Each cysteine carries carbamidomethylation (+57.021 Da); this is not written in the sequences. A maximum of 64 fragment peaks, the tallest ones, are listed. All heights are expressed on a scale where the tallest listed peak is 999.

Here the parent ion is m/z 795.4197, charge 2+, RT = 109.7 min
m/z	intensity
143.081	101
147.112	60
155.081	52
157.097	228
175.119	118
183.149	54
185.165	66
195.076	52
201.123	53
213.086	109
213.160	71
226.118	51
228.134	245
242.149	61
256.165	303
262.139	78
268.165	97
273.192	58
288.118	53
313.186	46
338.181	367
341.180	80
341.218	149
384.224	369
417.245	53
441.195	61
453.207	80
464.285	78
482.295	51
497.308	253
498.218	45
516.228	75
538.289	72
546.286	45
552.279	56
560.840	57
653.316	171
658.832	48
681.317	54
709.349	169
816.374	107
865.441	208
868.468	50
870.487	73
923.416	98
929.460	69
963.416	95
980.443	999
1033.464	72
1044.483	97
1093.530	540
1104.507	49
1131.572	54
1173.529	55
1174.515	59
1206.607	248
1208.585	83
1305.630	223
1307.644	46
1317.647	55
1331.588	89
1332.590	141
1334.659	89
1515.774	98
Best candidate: (carb)-IVQLLGQNEVDYR
Match probability: 0.99
Mods: carbamylation on the N-terminus | Chemical formula: C69H112N20O23 | Share of listed intensity explained: 56% | Bonds covered: 11 of 12 | Protein: Uridine-cytidine kinase 2 (UCK2, Q9BZX2) | Residues: 40-52 | Residues the ladder does not order: Q7-N8
Interpreted peaks:
* 980.443 = y8
* 1093.530 = y9
* 384.224 = b3
* 338.181 = y2
* 256.165 = b2
* 497.308 = b4
* 1206.607 = y10
* 228.134 = int(VQ)
* 157.097 = b1
* 341.218 = int(VQL)
* 175.119 = y1
* 923.416 = y7
* 963.416 = y8-NH3
* 1334.659 = y11
* 453.207 = y3
* 242.149 = int(QL)
* 552.279 = y4
* 1317.647 = y11-NH3
* 681.317 = y5
* 658.832 = y11-H2O++

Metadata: The sample was prepared from Homo sapiens. The sample: strain: NB4; material: cells; medium: RPMI-1640; method: label-free nanoLC-MS/MS, Q Exactive, Top10 HCD. Digested with trypsin. The peptide ions were fragmented by HCD.